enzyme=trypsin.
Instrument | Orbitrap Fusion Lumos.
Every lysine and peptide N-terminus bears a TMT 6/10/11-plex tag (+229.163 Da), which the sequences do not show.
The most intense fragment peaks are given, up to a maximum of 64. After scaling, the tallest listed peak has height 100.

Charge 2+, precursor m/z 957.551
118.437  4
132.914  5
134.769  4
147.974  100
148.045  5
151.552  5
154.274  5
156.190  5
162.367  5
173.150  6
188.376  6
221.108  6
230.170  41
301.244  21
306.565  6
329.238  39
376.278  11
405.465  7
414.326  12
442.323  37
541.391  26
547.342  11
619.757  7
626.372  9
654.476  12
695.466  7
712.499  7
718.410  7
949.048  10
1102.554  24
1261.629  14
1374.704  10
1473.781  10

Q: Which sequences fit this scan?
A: VIVLGTPAEEEGGGK (99%)

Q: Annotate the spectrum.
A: 376.278: y1, 547.342: y4, 1102.554: y9, 329.238: b1, 442.323: b2, 541.391: b3, 654.476: b4, 301.244: a1, 414.326: a2, 949.048: p-NH3^2, 230.170: tag ion

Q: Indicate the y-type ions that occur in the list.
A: y1, y4 and y9.